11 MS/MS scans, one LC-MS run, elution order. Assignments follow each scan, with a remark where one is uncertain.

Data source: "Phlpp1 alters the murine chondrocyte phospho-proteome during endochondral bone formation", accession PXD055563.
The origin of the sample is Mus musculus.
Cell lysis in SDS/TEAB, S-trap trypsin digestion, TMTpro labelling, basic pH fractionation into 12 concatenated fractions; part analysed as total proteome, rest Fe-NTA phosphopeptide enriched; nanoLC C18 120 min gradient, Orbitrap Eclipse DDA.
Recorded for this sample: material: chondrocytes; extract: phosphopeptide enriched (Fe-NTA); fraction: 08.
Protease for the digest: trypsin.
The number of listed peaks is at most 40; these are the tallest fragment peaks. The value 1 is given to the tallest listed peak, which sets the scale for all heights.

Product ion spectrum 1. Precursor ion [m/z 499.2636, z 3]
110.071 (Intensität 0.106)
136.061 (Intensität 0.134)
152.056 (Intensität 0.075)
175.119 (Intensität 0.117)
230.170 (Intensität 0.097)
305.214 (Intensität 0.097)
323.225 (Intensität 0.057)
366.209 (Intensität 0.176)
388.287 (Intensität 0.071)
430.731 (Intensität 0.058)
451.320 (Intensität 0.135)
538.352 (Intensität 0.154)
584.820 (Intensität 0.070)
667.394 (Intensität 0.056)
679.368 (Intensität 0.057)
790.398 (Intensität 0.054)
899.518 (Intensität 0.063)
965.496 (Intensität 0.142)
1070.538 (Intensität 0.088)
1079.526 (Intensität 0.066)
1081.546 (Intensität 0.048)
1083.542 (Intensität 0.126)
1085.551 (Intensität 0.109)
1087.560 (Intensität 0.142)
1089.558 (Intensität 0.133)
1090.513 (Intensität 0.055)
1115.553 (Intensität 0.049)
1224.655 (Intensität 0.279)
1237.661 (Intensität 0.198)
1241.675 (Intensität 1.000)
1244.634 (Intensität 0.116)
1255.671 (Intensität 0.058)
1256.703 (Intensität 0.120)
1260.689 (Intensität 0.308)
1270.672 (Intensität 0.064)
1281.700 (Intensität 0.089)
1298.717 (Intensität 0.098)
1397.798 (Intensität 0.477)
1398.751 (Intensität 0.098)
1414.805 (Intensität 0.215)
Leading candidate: [TMTpro]-RSNS[Phospho]ESK[TMTpro] 0.60; or [TMTpro]-RS[Phospho]NSESK[TMTpro] 0.25
Same sequence; the site is what is uncertain.
Measured neutral mass: 1494.769 Da
Ion assignments for the leading candidate: 451.32 y1+ | 538.35 y2+ | 667.39 y3+ | 366.21 b4-H3PO4++ | 430.73 b5-H3PO4++ | 305.21 whole tag

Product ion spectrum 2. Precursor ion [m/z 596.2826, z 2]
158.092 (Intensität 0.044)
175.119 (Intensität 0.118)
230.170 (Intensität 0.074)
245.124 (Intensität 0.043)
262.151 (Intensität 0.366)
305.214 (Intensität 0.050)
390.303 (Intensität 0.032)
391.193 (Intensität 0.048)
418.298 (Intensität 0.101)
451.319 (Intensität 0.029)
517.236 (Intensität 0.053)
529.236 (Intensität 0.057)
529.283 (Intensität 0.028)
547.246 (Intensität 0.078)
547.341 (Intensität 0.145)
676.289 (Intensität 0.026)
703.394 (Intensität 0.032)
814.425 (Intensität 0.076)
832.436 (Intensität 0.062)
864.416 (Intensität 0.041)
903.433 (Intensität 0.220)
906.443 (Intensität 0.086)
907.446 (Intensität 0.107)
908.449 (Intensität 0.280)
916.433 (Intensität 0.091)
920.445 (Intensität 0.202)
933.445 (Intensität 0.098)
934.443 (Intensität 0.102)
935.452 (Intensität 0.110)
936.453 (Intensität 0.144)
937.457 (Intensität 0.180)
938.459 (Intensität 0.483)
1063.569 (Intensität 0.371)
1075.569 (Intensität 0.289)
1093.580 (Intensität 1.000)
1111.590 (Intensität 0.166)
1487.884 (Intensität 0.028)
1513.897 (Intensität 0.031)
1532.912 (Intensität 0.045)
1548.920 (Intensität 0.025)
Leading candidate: [TMTpro]-LESS[Phospho]ESR 0.55; or [TMTpro]-LES[Phospho]SESR 0.40
Same sequence; the site is what is uncertain.
Protein's organism: Mus musculus
Measured neutral mass: 1190.551 Da
Ion assignments for the leading candidate: 175.12 y1+ | 262.15 y2+ | 391.19 y3+ | 418.30 b1+ | 547.34 b2+ | 158.09 y1-NH3+ | 245.12 y2-NH3+ | 547.25 y5-H3PO4+ | 676.29 y6-H3PO4+ | 703.39 b4-H3PO4+ | 832.44 b5-H3PO4+ | 390.30 a1+ | 305.21 whole tag

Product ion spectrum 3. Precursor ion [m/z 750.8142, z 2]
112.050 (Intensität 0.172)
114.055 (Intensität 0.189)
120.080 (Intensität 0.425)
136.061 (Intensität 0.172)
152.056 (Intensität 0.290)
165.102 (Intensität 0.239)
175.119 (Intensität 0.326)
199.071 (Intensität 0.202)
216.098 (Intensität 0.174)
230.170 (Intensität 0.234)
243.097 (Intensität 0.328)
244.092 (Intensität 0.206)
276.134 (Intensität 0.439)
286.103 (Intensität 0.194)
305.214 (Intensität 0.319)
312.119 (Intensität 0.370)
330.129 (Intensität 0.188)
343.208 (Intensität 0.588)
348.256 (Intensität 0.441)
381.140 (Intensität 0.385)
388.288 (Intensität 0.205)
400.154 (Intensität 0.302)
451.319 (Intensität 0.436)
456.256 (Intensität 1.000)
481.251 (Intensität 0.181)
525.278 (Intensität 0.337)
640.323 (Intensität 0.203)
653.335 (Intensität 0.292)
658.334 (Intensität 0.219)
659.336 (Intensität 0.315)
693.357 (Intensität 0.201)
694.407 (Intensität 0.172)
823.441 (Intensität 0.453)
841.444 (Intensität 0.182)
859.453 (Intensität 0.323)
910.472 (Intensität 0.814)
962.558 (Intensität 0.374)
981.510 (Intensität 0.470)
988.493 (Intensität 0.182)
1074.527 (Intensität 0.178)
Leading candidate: [Acetyl]-AESSES[Phospho]LSASSPAR 0.45; or [Acetyl]-AESSESLS[Phospho]ASSPAR 0.15; or [Acetyl]-AESSESLSASS[Phospho]PAR 0.15; or [Acetyl]-AESS[Phospho]ESLSASSPAR 0.05
Same sequence; the site is what is uncertain.
Protein's organism: Mus musculus
Measured neutral mass: 1499.614 Da
Ion assignments for the leading candidate: 175.12 y1+ | 343.21 y3+ | 114.06 b1+ | 243.10 b2+ | 330.13 b3+ | 312.12 b3-H2O+

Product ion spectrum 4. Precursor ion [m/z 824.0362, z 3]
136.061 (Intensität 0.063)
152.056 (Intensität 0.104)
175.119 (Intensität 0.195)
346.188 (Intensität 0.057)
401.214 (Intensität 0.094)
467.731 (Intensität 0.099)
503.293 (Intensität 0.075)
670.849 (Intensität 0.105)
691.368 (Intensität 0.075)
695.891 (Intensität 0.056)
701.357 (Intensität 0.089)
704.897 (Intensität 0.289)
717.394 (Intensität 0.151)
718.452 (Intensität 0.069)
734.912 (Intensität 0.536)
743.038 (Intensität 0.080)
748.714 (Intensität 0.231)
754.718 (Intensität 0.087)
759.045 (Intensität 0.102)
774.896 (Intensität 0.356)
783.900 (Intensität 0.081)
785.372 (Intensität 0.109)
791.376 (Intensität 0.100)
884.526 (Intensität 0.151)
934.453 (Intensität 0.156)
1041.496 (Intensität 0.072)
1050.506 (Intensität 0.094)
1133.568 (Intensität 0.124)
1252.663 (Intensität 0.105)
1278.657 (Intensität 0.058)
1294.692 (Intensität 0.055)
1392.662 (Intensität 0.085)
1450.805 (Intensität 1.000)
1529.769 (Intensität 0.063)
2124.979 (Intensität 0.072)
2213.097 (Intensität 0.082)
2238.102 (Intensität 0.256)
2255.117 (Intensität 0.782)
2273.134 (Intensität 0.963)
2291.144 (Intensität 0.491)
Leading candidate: [TMTpro]-RDDQDEVS[Phospho]SVRS[Phospho]EGGTIR 0.35; or [TMTpro]-RDDQDEVSS[Phospho]VRS[Phospho]EGGTIR 0.30; or [TMTpro]-RDDQDEVS[Phospho]S[Phospho]VRSEGGTIR 0.15
Same sequence; the site is what is uncertain.
Protein's organism: Mus musculus
Measured neutral mass: 2469.087 Da
Ion assignments for the leading candidate: 175.12 y1+ | 503.29 y5+ | 691.37 b3+ | 346.19 b3++ | 934.45 b5+ | 467.73 b5++ | 701.36 y7-H3PO4+ | 401.21 b4-H2O++ | 791.38 parent-H3PO4+++

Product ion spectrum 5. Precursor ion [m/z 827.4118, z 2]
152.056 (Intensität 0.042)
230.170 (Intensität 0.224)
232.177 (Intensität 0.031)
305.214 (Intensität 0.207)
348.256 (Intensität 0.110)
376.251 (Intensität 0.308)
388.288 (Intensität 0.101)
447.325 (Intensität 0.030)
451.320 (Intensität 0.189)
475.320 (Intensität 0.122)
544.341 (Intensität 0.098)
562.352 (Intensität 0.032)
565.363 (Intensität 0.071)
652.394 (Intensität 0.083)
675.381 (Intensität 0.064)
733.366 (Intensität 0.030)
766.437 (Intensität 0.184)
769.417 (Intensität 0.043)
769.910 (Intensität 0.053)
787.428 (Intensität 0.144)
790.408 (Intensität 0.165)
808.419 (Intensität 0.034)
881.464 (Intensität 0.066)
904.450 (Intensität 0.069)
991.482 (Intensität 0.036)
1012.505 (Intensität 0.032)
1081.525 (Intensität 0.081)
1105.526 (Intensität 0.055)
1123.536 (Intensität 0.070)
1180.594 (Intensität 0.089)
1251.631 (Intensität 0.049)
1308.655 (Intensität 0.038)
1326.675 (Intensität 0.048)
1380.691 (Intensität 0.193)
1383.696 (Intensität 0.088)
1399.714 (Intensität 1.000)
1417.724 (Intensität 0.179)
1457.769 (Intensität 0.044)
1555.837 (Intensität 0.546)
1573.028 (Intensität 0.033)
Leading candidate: [TMTpro]-AVS[Phospho]MDNSNK[TMTpro] 0.99
Mods: a TMTpro tag on the N-terminus, phosphorylation on S3 and a TMTpro tag on K9
Explained intensity: 41%
Protein's organism: Mus musculus
Measured neutral mass: 1652.809 Da
Stretches of unproven order: none
Ion assignments: 451.32 y1+ | 565.36 y2+ | 652.39 y3+ | 766.44 y4+ | 881.46 y5+ | 1012.51 y6+ | 376.25 b1+ | 475.32 b2+ | 1081.53 y7-H3PO4+ | 1180.59 y8-H3PO4+ | 544.34 b3-H3PO4+ | 675.38 b4-H3PO4+ | 790.41 b5-H3PO4+ | 904.45 b6-H3PO4+ | 991.48 b7-H3PO4+ | 1105.53 b8-H3PO4+ | 348.26 a1+ | 447.33 a2+ | 305.21 whole tag

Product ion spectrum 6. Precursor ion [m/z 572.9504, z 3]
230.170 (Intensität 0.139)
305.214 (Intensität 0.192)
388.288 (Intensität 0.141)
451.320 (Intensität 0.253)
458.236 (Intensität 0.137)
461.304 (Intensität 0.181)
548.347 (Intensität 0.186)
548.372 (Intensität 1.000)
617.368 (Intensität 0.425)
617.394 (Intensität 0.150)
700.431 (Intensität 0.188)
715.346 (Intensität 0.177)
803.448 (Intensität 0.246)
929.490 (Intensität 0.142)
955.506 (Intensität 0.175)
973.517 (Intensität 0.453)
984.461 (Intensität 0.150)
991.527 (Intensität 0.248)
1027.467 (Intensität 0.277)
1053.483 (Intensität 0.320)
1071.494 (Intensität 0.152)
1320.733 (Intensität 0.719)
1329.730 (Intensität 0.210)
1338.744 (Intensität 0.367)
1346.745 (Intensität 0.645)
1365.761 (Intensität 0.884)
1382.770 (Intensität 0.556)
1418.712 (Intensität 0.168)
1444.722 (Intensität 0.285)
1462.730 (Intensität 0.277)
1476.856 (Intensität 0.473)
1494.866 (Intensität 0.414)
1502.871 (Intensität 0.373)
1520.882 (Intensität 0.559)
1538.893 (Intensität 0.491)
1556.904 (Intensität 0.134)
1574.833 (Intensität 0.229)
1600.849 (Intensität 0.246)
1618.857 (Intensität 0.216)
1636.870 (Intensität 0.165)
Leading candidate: [TMTpro]-SRS[Phospho]WTS[Phospho]PK[TMTpro] 0.85; or [TMTpro]-SRSWT[Phospho]S[Phospho]PK[TMTpro] 0.05
Same sequence; the site is what is uncertain.
Mods: a TMTpro tag on the N-terminus, phosphorylation on S3, phosphorylation on S6 and a TMTpro tag on K8
Explained intensity: 23%
Protein's organism: Mus musculus
Measured neutral mass: 1715.829 Da
Stretches of unproven order: S1-R2, W4-S6
Ion assignments for the leading candidate: 451.32 y1+ | 548.37 y2+ | 548.35 b2+ | 715.35 b3+ | 617.39 y3-H3PO4+ | 617.37 b3-H3PO4+ | 803.45 b4-H3PO4+ | 984.46 b5-H2O+ | 1071.49 b6-H3PO4+ | 305.21 whole tag

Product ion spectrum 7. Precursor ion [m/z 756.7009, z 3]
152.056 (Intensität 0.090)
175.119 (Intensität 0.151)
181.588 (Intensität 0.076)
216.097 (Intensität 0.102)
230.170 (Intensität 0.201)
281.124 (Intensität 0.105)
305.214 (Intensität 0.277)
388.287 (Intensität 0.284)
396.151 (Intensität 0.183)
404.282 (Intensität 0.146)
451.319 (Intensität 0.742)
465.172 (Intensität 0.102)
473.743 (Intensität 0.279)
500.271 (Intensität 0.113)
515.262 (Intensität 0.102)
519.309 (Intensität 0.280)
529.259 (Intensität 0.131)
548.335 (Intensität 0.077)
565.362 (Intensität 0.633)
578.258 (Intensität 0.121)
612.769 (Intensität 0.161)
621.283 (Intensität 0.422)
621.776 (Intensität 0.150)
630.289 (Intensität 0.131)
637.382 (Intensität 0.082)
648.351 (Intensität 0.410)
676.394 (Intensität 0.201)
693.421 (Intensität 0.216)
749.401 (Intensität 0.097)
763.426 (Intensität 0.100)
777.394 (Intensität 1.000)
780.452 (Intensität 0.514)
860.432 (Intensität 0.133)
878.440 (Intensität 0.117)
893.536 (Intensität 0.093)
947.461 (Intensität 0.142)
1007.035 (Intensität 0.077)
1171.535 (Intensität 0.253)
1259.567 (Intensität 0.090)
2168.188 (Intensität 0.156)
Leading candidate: [TMTpro]-VDEETS[Phospho]QDSLSQNK[TMTpro] 0.70; or [TMTpro]-VDEETSQDS[Phospho]LSQNK[TMTpro] 0.30
Same sequence; the site is what is uncertain.
Protein's organism: Mus musculus
Measured neutral mass: 2267.081 Da
Ion assignments for the leading candidate: 451.32 y1+ | 565.36 y2+ | 693.42 y3+ | 780.45 y4+ | 893.54 y5+ | 404.28 b1+ | 519.31 b2+ | 648.35 b3+ | 777.39 b4+ | 878.44 b5+ | 548.34 y2-NH3+ | 676.39 y3-NH3+ | 763.43 y4-NH3+ | 860.43 b5-H2O+ | 947.46 b6-H3PO4+ | 749.40 a4+ | 216.10 int(SQ) | 305.21 whole tag

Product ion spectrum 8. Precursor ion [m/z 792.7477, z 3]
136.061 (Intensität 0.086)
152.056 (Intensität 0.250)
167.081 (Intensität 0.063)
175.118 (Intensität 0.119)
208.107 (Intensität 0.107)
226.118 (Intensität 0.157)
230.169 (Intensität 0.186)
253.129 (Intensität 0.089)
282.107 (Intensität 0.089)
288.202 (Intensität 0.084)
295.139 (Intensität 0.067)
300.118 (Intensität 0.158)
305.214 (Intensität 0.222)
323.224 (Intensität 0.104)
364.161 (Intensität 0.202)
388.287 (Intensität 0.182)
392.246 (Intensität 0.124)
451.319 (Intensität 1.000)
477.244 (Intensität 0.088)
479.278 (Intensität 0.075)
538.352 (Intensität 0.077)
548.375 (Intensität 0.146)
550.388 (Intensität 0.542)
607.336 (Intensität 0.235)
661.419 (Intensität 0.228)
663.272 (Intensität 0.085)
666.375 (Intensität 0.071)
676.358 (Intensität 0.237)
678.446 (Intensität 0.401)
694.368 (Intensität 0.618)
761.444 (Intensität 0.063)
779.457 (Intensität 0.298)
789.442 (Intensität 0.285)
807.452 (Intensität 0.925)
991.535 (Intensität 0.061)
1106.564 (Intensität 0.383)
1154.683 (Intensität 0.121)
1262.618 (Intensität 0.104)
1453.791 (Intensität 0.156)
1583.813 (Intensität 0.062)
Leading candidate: [TMTpro]-SSQSLPSDSS[Phospho]PQLQVK[TMTpro] 0.85; or [TMTpro]-SSQSLPSDS[Phospho]SPQLQVK[TMTpro] 0.10
Same sequence; the site is what is uncertain.
Mods: a TMTpro tag on the N-terminus, phosphorylation on S10 and a TMTpro tag on K16
Explained intensity: 73%
Protein's organism: Mus musculus
Measured neutral mass: 2375.221 Da
Stretches of unproven order: P6-S7, S9-L13
Ion assignments for the leading candidate: 451.32 y1+ | 550.39 y2+ | 678.45 y3+ | 392.25 b1+ | 479.28 b2+ | 607.34 b3+ | 694.37 b4+ | 807.45 b5+ | 991.54 b7+ | 1106.56 b8+ | 661.42 y3-NH3+ | 676.36 b4-H2O+ | 789.44 b5-H2O+ | 1262.62 b10-H3PO4+ | 666.38 a4+ | 779.46 a5+ | 226.12 int(PQ) | 282.11 int(PSD-H2O) | 300.12 int(PSD) | 305.21 whole tag

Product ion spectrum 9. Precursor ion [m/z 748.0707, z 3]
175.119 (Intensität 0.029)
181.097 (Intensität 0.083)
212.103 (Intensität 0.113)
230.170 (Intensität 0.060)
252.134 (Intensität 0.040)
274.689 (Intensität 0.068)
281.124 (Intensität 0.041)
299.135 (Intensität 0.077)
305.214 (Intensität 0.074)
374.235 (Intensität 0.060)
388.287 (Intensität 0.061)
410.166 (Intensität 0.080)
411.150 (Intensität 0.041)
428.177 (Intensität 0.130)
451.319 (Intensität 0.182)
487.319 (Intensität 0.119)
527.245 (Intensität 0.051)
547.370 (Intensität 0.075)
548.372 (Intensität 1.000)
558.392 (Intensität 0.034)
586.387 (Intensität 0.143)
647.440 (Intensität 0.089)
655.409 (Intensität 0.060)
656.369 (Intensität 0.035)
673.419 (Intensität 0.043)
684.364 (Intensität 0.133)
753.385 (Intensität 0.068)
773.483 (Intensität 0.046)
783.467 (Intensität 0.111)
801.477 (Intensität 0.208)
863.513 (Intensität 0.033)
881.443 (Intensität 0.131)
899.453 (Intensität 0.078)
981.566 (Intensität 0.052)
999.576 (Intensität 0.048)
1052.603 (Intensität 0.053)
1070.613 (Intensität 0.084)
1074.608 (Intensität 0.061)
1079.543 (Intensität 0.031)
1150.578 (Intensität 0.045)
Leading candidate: [TMTpro]-S[Phospho]LVSQPTAPNSEVPK[TMTpro] 0.99
Mods: a TMTpro tag on the N-terminus, phosphorylation on S1 and a TMTpro tag on K15
Explained intensity: 78%
Protein's organism: Mus musculus
Measured neutral mass: 2241.190 Da
Stretches of unproven order: S1-V3, S4-Q5, P6-A8, P9-N10, S11-E12
Ion assignments: 451.32 y1+ | 548.37 y2+ | 274.69 y2++ | 647.44 y3+ | 863.51 y5+ | 1074.61 y7+ | 684.36 b3+ | 899.45 b5+ | 487.32 b2-H3PO4+ | 586.39 b3-H3PO4+ | 673.42 b4-H3PO4+ | 753.39 b4-H2O+ | 801.48 b5-H3PO4+ | 881.44 b5-H2O+ | 999.58 b7-H3PO4+ | 1079.54 b7-H2O+ | 1070.61 b8-H3PO4+ | 1150.58 b8-H2O+ | 656.37 a3+ | 212.10 int(PN) | 281.12 int(PNS-H2O) | 299.14 int(PNS) | 428.18 int(PNSE) | 527.25 int(PNSEV) | 305.21 whole tag

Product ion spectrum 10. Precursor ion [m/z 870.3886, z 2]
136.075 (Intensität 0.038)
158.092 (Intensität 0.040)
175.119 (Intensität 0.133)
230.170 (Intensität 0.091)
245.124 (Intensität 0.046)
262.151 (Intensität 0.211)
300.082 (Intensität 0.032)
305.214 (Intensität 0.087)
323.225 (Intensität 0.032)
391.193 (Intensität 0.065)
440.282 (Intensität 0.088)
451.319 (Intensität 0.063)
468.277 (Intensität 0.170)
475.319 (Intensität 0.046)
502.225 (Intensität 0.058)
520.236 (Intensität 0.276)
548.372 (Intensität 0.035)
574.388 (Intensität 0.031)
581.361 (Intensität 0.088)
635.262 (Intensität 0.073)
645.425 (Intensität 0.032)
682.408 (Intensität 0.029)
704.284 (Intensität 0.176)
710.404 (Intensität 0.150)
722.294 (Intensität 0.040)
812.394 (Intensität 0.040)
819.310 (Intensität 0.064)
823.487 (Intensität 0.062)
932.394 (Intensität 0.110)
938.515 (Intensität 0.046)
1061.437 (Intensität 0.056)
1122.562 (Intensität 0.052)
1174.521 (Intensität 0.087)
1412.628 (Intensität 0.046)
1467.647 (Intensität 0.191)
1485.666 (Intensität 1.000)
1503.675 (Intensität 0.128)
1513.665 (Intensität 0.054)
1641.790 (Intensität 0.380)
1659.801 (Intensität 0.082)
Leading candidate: [TMTpro]-YLEIDS[Phospho]DEESR 0.99
Mods: a TMTpro tag on the N-terminus and phosphorylation on S6
Explained intensity: 49%
Protein's organism: Mus musculus
Measured neutral mass: 1738.763 Da
Stretches of unproven order: none
Ion assignments: 175.12 y1+ | 262.15 y2+ | 391.19 y3+ | 520.24 y4+ | 635.26 y5+ | 468.28 b1+ | 581.36 b2+ | 710.40 b3+ | 823.49 b4+ | 938.52 b5+ | 158.09 y1-NH3+ | 245.12 y2-NH3+ | 502.23 y4-H2O+ | 704.28 y6-H3PO4+ | 819.31 y7-H3PO4+ | 932.39 y8-H3PO4+ | 1061.44 y9-H3PO4+ | 1174.52 y10-H3PO4+ | 1122.56 b7-H3PO4+ | 440.28 a1+ | 682.41 a3+ | 136.08 imm Y | 305.21 whole tag

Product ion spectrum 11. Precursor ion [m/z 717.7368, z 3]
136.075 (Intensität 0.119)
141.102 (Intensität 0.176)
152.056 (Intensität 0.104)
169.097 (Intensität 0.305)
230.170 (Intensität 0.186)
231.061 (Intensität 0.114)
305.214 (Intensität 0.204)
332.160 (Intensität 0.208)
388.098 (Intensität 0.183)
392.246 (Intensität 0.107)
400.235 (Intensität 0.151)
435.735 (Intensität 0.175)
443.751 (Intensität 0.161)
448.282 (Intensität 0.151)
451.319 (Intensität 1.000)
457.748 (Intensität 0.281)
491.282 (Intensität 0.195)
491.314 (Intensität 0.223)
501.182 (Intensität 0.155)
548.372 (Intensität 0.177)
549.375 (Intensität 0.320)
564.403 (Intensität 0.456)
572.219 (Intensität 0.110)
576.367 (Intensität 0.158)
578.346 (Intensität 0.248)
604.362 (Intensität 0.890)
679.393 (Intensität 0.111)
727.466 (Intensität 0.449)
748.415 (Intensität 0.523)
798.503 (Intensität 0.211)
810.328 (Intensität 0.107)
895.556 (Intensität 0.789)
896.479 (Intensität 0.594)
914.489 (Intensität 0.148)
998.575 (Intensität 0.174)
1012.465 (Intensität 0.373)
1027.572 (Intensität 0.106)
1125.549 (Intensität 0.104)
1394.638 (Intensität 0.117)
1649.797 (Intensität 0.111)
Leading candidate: [TMTpro]-SVSTS[Phospho]PSILPAYLK[TMTpro] 0.98
Mods: a TMTpro tag on the N-terminus, phosphorylation on S5 and a TMTpro tag on K14
Explained intensity: 55%
Protein's organism: Mus musculus
Measured neutral mass: 2150.189 Da
Stretches of unproven order: S5-L9
Ion assignments: 451.32 y1+ | 564.40 y2+ | 727.47 y3+ | 798.50 y4+ | 895.56 y5+ | 448.28 y5++ | 392.25 b1+ | 491.31 b2+ | 578.35 b3+ | 679.39 b4+ | 748.42 b5-H3PO4+ | 1012.47 b7-H2O+ | 1125.55 b8-H2O+ | 141.10 int(PA-CO) | 169.10 int(PA) | 332.16 int(PAY) | 136.08 imm Y | 305.21 whole tag